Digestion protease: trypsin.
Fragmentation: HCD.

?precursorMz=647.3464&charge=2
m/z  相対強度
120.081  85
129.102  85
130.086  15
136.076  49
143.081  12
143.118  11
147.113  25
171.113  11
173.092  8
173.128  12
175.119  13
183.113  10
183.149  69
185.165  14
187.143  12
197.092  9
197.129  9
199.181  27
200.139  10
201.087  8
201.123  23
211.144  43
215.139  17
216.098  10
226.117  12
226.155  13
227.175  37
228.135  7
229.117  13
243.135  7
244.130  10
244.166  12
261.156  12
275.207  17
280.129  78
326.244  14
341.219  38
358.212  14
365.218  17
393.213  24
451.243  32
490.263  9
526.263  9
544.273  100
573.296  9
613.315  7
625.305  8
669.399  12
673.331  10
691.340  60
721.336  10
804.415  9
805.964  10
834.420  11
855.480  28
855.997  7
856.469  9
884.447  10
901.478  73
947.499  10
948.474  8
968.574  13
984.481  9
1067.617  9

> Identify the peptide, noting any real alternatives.
#1 [Gln->pyro-Glu]-QAPLPLFPGENK, 99%

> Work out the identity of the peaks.
147.113: y1
261.156: y2
544.273: y5
691.340: y6
901.478: y8
451.243: y8(2+)
280.129: b3
393.213: b4
490.263: b5
129.102: y1-H2O
130.086: y1-NH3
244.130: y2-NH3
526.263: y5-H2O
673.331: y6-H2O
884.447: y8-NH3
365.218: a4
183.149: int PL-CO
211.144: int PL
358.212: int PLF
120.081: F immonium

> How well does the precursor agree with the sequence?
The calculated m/z is 647.3455, so the error is +1.4 ppm.

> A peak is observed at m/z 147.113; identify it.
The peak at m/z 147.113 belongs to y1, i.e. the last residue (K), charge 1+.